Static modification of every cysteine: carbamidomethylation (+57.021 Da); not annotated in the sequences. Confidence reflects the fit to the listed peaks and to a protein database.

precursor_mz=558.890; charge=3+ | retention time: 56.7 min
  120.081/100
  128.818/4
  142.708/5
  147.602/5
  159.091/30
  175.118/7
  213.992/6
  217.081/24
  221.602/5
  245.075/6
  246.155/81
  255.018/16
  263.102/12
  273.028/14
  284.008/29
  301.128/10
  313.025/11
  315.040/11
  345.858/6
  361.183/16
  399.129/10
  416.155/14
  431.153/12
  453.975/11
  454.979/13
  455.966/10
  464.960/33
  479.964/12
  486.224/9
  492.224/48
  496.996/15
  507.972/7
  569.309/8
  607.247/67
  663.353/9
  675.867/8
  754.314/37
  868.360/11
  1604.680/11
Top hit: DEWNDFNFDMDAR
Match probability: 0.90
PTMs: none
Intensity explained: 64%
Bond coverage: 9 of 12
Taxon: Homo sapiens
Assigned peaks:
120.081  F immonium
159.091  W immonium
175.118  y1
217.081  a2
245.075  b2
246.155  y2
263.102  int. DF
301.128  int. WN
361.183  y3
416.155  int. WND
431.153  b3
492.224  y4
607.247  y5
754.314  y6
868.360  y7

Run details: The biological source of the sample is Homo sapiens. Peptides were generated by digestion with trypsin. How were the ions fragmented? By HCD.